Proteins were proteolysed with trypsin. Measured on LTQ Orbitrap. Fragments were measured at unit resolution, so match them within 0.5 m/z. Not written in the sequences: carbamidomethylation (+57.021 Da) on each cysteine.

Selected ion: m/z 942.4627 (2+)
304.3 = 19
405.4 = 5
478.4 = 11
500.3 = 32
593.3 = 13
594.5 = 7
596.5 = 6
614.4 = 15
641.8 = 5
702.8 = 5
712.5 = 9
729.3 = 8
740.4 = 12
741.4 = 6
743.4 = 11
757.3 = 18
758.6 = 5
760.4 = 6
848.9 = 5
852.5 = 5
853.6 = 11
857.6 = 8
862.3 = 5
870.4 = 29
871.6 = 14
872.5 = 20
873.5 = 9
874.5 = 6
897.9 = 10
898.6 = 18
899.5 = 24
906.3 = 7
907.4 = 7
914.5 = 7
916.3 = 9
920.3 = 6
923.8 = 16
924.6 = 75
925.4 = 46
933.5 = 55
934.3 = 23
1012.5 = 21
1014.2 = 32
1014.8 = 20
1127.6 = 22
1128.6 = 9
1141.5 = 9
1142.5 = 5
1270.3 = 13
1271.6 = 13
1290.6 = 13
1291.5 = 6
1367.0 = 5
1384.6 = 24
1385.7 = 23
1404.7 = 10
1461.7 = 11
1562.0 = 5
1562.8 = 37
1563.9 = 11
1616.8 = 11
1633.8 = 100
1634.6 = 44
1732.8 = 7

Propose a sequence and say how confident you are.
HLATGNYLAAEENPSYK[+6.0201] - 0.99

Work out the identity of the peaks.
b_3-H2O 304.3
b_4-H2O 405.4
y_4 500.3
y_5 614.4
y_12²⁺ 702.8
a_7 729.3
b_7-NH3 740.4
b_7-NH3 iso1 741.4
y_6 743.4
b_7 757.3
b_8-H2O 852.5
b_8 870.4
b_8 iso1 871.6
y_7 872.5
y_7 iso1 873.5
precursor-H2O²⁺ 933.5
b_10 1012.5
y_10 1127.6
y_10 iso1 1128.6
b_11 1141.5
b_11 iso1 1142.5
y_11 1290.6
y_11 iso1 1291.5
b_13 1384.6
b_13 iso1 1385.7
y_12 1404.7
y_13 1461.7
y_14 1562.8
y_14 iso1 1563.9
y_15 1633.8
y_15 iso1 1634.6

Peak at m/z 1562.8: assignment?
The peak at m/z 1562.8 is y_14: the last 14 residues (TGNYLAAEENPSYK), charge 1+.